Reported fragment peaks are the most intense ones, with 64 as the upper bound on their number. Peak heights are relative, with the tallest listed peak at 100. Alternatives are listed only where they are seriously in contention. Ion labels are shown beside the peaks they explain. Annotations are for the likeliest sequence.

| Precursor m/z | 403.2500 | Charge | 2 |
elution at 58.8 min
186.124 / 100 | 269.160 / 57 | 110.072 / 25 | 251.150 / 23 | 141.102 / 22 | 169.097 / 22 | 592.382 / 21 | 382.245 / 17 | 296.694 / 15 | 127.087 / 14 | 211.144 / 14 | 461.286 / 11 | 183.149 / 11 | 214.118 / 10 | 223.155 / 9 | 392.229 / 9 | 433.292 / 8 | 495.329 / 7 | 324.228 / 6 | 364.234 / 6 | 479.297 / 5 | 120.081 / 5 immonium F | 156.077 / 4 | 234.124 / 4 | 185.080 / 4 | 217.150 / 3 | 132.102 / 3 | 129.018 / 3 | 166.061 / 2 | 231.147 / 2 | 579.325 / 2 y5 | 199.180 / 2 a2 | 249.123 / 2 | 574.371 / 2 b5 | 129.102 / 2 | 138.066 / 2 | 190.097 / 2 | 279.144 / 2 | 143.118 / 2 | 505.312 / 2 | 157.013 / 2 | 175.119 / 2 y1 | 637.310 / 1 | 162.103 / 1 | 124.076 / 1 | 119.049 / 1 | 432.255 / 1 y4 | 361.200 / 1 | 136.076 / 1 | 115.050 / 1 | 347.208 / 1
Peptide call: LLFSIGR, fairly confident
Modified residues: none
Formula: C38H64N10O9
Calculated monoisotopic mass: 804.4858 Da
Mass error: -0.4 ppm
Protein: Protein deltex (dx, Q23985)
Position in protein: 688-694
Protein's organism: Drosophila melanogaster
Neutral mass: 804.485 Da
Order not fixed by the main ion series: S4-I5

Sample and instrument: Sample from Drosophila melanogaster. Protease: trypsin. The instrument in this experiment was Q Exactive; ions were fragmented by HCD.